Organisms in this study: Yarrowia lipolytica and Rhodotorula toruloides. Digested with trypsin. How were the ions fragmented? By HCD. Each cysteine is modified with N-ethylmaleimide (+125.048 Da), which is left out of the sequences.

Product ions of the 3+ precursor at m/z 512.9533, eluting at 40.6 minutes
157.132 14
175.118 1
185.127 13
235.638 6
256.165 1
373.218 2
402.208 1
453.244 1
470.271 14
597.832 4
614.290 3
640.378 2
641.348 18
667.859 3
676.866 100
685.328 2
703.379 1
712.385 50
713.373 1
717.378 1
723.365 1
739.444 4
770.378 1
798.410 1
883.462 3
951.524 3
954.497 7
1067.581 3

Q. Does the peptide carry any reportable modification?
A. No.

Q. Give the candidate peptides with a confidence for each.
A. {"LAASSRPDVGLPPTR": "99%"}

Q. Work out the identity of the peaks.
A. 175.118 -> y1; 373.218 -> y3; 470.271 -> y4; 235.638 -> y4(2+); 640.378 -> y6; 739.444 -> y7; 951.524 -> y9; 597.832 -> y11(2+); 641.348 -> y12(2+); 676.866 -> y13(2+); 712.385 -> y14(2+); 185.127 -> b2; 256.165 -> b3; 798.410 -> b8; 954.497 -> b10; 1067.581 -> b11; 453.244 -> y4-NH3; 667.859 -> y13-H2O(2+); 703.379 -> y14-H2O(2+); 157.132 -> a2; 402.208 -> internal ASSR

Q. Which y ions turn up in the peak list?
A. y1, y3, y4, y6, y7, y9, y11, y12, y13 and y14.